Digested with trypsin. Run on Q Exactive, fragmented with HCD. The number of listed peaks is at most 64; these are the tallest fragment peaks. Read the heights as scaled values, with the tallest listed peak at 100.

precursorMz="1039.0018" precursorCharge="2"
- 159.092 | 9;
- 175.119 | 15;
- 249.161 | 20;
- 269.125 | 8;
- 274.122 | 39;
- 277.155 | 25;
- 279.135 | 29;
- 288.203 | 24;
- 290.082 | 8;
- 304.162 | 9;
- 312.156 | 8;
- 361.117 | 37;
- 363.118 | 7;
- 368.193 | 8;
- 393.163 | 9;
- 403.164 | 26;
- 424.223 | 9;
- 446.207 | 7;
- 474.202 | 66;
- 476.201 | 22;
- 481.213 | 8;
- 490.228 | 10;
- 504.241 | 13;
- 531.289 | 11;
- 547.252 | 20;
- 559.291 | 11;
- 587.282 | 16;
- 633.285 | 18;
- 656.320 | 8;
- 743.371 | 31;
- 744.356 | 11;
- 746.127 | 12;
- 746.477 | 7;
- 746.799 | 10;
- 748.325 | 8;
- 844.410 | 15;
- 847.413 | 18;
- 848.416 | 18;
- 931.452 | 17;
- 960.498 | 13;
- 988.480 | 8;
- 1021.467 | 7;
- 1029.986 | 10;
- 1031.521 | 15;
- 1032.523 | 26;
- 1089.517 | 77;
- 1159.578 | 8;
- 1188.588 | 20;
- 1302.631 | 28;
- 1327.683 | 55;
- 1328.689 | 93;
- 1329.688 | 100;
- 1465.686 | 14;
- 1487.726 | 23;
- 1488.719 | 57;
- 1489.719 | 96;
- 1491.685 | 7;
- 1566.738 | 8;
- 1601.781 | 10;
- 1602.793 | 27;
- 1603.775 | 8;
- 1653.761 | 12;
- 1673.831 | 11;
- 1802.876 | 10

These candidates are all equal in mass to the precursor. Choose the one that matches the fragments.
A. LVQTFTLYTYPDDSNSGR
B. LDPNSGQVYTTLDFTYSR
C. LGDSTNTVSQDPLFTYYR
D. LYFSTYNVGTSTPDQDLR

LYFSTYNVGTSTPDQDLR, option D. Per candidate, the matched b and y ions number 2 for A, 1 for B, 3 for C and 15 for D.

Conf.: 99%
Peak labels: y1 at 175.119; a2 at 249.161; b2 at 277.155; y2 at 288.203; b3 at 424.223; y4 at 531.289; y6 at 743.371; y7 at 844.410; y8 at 931.452; b8 at 988.480; p-H2O 2+ at 1029.986; y10 at 1089.517; y11 at 1188.588; y12 at 1302.631; y13 at 1465.686; y14 at 1566.738; y15 at 1653.761